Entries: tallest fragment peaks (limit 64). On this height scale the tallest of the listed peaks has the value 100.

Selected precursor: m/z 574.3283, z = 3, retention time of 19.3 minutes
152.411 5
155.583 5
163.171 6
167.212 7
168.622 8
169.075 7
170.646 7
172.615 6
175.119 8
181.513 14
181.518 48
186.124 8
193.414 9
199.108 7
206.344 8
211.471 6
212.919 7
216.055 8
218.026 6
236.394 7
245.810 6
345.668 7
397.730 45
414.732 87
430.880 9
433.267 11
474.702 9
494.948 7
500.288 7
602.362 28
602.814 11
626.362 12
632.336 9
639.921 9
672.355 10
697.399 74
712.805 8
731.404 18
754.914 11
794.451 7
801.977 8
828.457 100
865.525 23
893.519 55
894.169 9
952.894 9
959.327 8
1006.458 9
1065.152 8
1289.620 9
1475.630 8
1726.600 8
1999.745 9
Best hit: LVGRAEAPVPEGKLER
Match confidence: 99%
Mods: none
Elemental formula: C75H129N23O23
Precursor error: -0.1 ppm
Bond coverage: 8 of 15
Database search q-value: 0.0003
Protein match: Uncharacterized protein (CHLRE_01g025400v5, A0A2K3E6E5)
Location: 4511-4526
Species: Chlamydomonas reinhardtii
Residues the ladder does not order: L1-V2, G3-E6, G12-E15
Assigned peaks: y7 at 828.457 | y7++ at 414.732 | b7 at 697.399 | b9 at 893.519 | b8++ at 397.730 | y5 at 602.362 | a9 at 865.525 | y6 at 731.404 | b6 at 626.362 | y14++ at 754.914 | GK internal at 186.124 | y1 at 175.119 | b8 at 794.451

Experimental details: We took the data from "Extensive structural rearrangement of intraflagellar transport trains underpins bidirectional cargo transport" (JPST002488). This sample is of Chlamydomonas reinhardtii origin. Sample conditions: strain: CC-4422 (dhc1b-3, mt+); genotype: dhc1b-3 temperature-sensitive dynein-2 heavy chain mutant; material: cilia; treatment: 34 °C for 10 hours, in situ DSSO cross-linking; medium: Tris-acetate-phosphate (TAP); extract: DSSO cross-linked peptides, size exclusion chromatography fraction; fraction: SEC C4. Protease for the digest: trypsin. The instrument in this experiment was Orbitrap Eclipse.